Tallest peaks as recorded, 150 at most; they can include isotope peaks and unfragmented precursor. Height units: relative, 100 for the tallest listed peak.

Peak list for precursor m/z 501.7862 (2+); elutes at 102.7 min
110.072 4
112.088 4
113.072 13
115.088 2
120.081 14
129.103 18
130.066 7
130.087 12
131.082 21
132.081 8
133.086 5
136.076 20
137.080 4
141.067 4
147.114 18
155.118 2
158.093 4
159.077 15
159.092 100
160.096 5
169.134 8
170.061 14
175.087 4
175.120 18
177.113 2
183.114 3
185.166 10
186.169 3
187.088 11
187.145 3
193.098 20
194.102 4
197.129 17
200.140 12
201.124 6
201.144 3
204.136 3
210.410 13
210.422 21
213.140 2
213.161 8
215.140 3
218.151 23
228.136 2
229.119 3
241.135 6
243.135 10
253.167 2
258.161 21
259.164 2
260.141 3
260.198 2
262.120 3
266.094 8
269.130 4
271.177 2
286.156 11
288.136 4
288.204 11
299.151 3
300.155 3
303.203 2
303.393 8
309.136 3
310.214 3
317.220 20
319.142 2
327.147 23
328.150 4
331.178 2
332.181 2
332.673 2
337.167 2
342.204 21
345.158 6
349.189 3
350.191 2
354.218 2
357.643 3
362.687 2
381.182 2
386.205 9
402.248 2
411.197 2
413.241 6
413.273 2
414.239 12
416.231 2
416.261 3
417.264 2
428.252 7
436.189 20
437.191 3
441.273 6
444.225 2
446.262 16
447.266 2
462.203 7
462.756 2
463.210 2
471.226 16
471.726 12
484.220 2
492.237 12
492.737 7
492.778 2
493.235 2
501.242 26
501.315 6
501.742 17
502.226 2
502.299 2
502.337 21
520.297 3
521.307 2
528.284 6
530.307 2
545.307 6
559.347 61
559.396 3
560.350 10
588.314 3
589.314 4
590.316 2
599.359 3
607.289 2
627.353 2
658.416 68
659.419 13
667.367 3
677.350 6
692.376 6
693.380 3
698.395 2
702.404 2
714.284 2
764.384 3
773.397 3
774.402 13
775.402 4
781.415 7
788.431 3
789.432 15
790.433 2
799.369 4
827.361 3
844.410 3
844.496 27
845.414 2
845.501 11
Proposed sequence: GTWVLEVAK [confident, 99%]
Mods: none
Calculated monoisotopic mass: 1001.5546 Da
Error: +3.3 ppm
Bond coverage: 7 of 8
Source protein: GEO10187p1 (Dmel\CG14483, Q4QPR8)
Position in protein: 2-10
Species: Drosophila melanogaster
Residues whose order the peaks leave open: G1-T2
Matched peaks:
129.103  y1-H2O
130.087  y1-NH3
131.082  a2
141.067  b2-H2O
147.114  y1
159.077  b2
159.092  immonium W
160.096  immonium W M+1
185.166  int. VL-CO
186.169  int. VL-CO M+1
200.140  y2-H2O
201.124  y2-NH3
201.144  y2-H2O M+1
213.161  int. VL
215.140  int. LE-CO
218.151  y2
229.119  int. EV
243.135  int. LE
258.161  int. WV-CO
259.164  int. WV-CO M+1
260.141  int. TW-CO
286.156  int. WV
288.136  int. TW
300.155  int. EVA
317.220  y3
327.147  b3-H2O
328.150  b3-H2O M+1
342.204  int. VLE
345.158  b3
413.241  int. LEVA
414.239  y7-NH3^2
416.231  a4
428.252  y4-H2O
441.273  int. VLEV
444.225  b4
446.262  y4
447.266  y4 M+1
492.778  parent-H2O^2
528.284  int. WVLE
559.347  y5
560.350  y5 M+1
658.416  y6
659.419  y6 M+1
844.496  y7
845.501  y7 M+1

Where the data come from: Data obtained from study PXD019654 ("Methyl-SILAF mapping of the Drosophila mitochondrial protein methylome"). Species of origin: Drosophila melanogaster. Proteins were digested with trypsin. Fragmentation method: HCD.